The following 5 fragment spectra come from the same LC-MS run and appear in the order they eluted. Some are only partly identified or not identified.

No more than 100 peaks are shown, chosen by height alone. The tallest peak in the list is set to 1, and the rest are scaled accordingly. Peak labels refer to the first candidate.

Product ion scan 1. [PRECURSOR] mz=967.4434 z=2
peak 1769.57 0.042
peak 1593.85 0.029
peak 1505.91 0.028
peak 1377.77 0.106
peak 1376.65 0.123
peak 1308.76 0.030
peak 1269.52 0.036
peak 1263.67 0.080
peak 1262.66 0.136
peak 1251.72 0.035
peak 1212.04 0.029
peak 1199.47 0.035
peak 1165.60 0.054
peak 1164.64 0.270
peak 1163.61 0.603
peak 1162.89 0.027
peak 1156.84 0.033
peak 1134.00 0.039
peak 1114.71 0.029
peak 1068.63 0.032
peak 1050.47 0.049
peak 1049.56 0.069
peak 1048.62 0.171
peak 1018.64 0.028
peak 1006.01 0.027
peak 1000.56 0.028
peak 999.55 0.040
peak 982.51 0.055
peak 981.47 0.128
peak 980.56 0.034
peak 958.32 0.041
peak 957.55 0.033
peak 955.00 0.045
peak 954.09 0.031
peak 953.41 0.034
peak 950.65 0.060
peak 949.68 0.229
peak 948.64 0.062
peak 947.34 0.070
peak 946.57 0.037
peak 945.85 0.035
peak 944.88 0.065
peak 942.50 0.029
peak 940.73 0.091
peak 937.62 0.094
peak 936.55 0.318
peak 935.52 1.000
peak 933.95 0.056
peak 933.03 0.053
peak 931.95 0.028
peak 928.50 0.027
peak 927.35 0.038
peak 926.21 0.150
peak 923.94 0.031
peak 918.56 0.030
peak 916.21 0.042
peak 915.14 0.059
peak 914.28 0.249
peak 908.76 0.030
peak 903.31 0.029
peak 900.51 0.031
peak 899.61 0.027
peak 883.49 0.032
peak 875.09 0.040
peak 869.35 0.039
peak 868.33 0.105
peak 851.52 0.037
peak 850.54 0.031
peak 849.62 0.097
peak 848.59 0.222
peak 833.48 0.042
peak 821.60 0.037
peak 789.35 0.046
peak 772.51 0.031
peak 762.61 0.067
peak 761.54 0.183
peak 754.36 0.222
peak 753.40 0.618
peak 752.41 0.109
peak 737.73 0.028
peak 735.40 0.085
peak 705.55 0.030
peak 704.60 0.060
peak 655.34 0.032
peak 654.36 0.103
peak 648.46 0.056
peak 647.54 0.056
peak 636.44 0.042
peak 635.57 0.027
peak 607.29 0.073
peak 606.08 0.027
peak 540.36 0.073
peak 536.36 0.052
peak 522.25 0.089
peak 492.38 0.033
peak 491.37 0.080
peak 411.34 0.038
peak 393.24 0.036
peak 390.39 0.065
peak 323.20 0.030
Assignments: 390.39 y3 +GWK; 491.37 y4 +T; 647.54 y6 +GV; 761.54 y8 +GG; 848.59 y9 +S; 935.52 y10 +S; 1048.62 y11 +I; 1163.61 y12 +D; 1262.66 y13 +V; 1376.65 y14 +N; 1505.91 y15 +E; 999.55 b9; 918.56 y10-NH3; 411.34 b4-H2O; 540.36 b5-H2O; 654.36 b6-H2O; 868.33 b8-H2O; 981.47 b9-H2O; 1269.52 b13-H2O; 753.40 b7-H2O or y15 2+; 492.38 y4 isotope; 762.61 y8 isotope; 849.62 y9 isotope; 936.55 y10 isotope; 1000.56 b9 isotope; 1049.56 y11 isotope; 1164.64 y12 isotope; 1263.67 y13 isotope; 1377.77 y14 isotope
Best candidate: EPN(deam)SENVDISSGGGVTGWK (0.70); alternatively EPNSEN(deam)VDISSGGGVTGWK (0.20)
Organism: Mus musculus
Observed mass: 1932.872 Da

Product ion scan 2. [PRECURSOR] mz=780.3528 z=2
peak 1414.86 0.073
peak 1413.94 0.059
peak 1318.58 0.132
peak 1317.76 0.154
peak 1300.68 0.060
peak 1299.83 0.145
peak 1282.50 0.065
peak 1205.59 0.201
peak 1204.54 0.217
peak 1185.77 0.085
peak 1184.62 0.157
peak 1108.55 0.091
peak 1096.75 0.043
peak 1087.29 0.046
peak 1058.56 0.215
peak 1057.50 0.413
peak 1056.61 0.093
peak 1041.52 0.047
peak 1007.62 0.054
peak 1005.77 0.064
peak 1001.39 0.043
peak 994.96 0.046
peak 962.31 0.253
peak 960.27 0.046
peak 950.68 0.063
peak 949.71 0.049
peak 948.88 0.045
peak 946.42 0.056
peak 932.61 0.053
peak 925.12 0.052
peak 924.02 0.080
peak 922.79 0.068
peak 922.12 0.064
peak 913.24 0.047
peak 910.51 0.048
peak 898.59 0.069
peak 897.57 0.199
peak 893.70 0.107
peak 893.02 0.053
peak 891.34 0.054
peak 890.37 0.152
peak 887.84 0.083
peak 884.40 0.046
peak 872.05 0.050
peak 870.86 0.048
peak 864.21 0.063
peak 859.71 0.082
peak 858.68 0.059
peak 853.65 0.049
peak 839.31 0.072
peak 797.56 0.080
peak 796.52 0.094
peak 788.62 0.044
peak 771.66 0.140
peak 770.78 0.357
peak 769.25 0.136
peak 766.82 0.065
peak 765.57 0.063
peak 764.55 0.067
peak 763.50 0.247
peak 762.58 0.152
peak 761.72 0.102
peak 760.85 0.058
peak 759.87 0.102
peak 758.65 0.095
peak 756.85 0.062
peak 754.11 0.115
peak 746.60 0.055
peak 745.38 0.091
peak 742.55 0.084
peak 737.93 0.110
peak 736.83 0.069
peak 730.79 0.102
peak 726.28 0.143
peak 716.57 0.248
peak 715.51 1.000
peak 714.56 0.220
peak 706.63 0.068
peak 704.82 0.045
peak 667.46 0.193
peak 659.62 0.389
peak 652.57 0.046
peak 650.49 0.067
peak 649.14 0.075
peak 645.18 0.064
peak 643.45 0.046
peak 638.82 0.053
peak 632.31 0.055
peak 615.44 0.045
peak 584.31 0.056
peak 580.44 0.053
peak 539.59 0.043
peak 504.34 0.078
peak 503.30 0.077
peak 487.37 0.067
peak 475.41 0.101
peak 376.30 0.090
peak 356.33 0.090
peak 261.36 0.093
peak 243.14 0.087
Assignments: 261.36 y2 +NK; 376.30 y3 +N(deam); 504.34 y4 +Q; 667.46 y5 +Y; 796.52 y6 +E; 897.57 y7 +T; 1057.50 y8 +C(cam); 1204.54 y9 +F; 1317.76 y10 +L; 659.62 y10 2+; 243.14 b2 +IE; 356.33 b3 +L; 503.30 b4 +F; 893.70 b7 +C(cam)TE; 1056.61 b8 +Y; 1184.62 b9 +Q; 1299.83 b10 +N(deam); 1413.94 b11 +N; 487.37 y4-NH3; 475.41 a4; 898.59 y7 isotope; 1058.56 y8 isotope; 1185.77 b9 isotope; 1205.59 y9 isotope; 1318.58 y10 isotope
Best candidate: IELFC(cam)TEYQN(deam)NK (0.90); alternatively IELFC(cam)TEYQNN(deam)K (0.05)
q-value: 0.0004
Organism: Mus musculus
Observed mass: 1558.691 Da

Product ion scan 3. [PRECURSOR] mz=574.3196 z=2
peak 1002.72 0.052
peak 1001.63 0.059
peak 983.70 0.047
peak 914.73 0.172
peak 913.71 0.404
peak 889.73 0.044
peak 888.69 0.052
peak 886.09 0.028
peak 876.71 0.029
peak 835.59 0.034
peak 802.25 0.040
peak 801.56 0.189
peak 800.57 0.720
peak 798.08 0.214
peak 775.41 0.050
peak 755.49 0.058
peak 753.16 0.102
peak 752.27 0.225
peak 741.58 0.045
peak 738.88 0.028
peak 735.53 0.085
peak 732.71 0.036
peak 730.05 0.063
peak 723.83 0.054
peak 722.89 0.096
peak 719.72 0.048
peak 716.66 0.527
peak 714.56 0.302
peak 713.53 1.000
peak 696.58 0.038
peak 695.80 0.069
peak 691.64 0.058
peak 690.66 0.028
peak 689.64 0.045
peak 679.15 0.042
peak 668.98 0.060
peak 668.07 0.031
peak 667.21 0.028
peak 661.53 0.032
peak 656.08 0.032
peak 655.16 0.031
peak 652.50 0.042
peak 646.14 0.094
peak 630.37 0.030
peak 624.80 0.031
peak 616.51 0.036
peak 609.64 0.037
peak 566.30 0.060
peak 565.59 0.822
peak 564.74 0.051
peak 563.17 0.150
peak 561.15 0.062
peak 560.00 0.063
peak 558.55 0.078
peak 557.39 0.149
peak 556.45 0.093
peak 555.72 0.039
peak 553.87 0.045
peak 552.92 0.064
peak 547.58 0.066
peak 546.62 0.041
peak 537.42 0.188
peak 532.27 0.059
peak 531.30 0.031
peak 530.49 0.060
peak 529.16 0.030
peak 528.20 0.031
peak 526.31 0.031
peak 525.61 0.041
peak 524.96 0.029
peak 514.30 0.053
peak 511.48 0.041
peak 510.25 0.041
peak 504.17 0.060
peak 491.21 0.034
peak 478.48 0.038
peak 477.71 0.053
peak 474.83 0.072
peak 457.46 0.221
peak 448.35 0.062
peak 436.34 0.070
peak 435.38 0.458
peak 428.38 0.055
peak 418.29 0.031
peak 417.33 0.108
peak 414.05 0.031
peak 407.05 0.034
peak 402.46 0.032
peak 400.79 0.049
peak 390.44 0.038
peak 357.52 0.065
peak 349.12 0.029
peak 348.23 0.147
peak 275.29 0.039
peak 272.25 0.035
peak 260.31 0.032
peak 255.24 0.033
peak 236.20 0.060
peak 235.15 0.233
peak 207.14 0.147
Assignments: 260.31 y2 +LK; 616.51 y5 +N(deam)QI; 713.53 y6 +P; 800.57 y7 +S; 913.71 y8 +L; 457.46 y8 2+; 235.15 b2 +SF; 348.23 b3 +L; 435.38 b4 +S; 775.41 b7 +PN(deam)Q; 888.69 b8 +I; 1001.63 b9 +L; 417.33 b4-H2O; 630.37 b6-NH3; 983.70 b9-H2O; 207.14 a2; 565.59 parent-H2O 2+; 418.29 b4-H2O isotope; 436.34 b4 isotope; 714.56 y6 isotope; 801.56 y7 isotope; 914.73 y8 isotope
Best candidate: SFLSPN(deam)QILK (0.55); alternatively SFLSPNQ(deam)ILK (0.45)
Organism: Mus musculus
Observed mass: 1146.625 Da

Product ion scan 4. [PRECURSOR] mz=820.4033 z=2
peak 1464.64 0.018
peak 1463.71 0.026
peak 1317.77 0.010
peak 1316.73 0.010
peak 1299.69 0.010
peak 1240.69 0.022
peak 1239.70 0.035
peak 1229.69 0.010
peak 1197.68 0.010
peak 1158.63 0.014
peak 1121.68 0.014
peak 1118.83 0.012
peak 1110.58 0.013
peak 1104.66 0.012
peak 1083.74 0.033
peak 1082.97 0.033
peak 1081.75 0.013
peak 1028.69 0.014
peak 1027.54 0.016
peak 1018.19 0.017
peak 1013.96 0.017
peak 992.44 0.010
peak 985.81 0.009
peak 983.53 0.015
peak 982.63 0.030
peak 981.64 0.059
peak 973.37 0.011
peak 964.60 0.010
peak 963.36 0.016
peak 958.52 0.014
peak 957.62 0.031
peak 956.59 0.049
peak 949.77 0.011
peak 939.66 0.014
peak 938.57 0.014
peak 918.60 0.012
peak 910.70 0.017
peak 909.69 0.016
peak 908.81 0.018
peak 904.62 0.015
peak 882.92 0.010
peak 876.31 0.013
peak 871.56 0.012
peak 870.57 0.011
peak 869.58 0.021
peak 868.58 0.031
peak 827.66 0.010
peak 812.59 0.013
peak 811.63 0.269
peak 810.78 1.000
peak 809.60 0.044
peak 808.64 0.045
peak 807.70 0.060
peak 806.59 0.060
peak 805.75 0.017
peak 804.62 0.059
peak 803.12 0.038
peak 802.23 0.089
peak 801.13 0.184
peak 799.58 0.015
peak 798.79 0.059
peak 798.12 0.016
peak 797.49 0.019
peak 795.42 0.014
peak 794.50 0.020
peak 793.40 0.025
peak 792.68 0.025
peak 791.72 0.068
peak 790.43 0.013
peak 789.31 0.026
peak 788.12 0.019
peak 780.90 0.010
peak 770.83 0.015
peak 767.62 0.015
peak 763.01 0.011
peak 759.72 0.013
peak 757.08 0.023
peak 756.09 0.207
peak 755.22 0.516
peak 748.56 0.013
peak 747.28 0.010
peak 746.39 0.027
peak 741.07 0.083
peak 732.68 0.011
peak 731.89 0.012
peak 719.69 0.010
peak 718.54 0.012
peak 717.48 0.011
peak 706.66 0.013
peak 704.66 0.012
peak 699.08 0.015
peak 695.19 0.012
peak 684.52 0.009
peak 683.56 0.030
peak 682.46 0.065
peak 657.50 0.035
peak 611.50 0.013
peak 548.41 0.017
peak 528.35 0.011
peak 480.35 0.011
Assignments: 682.46 y6; 868.58 y8 +GE; 981.64 y9 +L; 1239.70 y11 +EE; 755.22 y13 2+ +LR; 657.50 b5; 956.59 b8 +LGE; 1463.71 b13; 810.78 parent-H2O 2+; 683.56 y6 isotope; 869.58 y8 isotope; 957.62 b8 isotope; 982.63 y9 isotope; 1240.69 y11 isotope; 1464.64 b13 isotope
Best candidate: ELREELGEAMSAFR at M+2 (0.99)
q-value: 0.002
Organism: Mus musculus
Observed mass: 1638.792 Da (M+2 peak)

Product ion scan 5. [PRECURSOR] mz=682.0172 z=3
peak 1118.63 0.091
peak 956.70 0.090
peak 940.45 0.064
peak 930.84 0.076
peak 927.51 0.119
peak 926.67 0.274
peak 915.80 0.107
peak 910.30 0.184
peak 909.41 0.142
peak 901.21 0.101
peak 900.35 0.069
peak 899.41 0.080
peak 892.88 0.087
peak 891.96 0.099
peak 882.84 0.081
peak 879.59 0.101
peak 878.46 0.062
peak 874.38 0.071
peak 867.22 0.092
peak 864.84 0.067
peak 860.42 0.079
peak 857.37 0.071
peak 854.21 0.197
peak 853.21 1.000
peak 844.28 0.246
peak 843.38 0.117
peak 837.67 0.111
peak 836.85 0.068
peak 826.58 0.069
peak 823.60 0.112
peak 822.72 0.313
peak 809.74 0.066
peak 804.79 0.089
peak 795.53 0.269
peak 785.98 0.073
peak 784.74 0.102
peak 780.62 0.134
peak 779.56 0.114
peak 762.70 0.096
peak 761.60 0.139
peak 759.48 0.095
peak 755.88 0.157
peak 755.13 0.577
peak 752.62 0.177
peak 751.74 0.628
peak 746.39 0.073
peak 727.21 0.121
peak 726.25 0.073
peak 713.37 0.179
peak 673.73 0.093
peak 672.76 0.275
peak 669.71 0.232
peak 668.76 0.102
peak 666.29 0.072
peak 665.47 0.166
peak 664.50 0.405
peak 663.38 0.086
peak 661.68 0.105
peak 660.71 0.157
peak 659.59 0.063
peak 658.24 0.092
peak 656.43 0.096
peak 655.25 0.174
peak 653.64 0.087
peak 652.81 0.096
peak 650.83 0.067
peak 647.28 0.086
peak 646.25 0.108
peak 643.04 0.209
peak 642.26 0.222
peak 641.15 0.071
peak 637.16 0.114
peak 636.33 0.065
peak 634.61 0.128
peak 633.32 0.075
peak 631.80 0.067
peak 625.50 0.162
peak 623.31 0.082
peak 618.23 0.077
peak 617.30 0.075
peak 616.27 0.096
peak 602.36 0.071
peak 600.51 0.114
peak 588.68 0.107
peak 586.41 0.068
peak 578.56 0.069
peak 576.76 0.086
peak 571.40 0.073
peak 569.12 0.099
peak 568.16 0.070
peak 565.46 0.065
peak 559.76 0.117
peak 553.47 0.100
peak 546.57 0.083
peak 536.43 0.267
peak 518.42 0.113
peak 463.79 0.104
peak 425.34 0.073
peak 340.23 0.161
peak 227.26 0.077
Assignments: 425.34 y3 +YDK; 553.47 y4 +Q; 795.53 y6 +LE; 926.67 y7 +M; 755.13 y14 2+; 804.79 y15 2+ +V; 853.21 y16 2+ +P; 227.26 b2 +LI; 340.23 b3 +L; 536.43 b5 +PV; 761.60 b8 +GPA; 1118.63 b12; 625.50 b13 2+ +M; 891.96 b17 2+; 518.42 b5-H2O; 909.41 y17 2+ or y7-NH3; 927.51 y7 isotope
Best candidate: LILPVGPAGGN(deam)QMLEQYDK (0.70); alternatively LILPVGPAGGNQ(deam)MLEQYDK (0.30)
Organism: Mus musculus
Observed mass: 2043.030 Da

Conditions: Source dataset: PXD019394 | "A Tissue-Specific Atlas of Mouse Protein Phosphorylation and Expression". The sample material stems from Mus musculus. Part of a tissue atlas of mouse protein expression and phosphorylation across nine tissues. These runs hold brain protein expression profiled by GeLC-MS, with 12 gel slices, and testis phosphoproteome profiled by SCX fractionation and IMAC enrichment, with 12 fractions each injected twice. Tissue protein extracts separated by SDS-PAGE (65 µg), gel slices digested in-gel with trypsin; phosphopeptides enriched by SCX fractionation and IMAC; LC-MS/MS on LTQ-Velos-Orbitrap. The sample: run type: fraction series; material: brain; extract: whole proteome, in-gel tryptic digest; fraction: 11. The peptides result from digestion with trypsin. Spectra were acquired by CID fragmentation. Fragment tolerance: 0.5 m/z.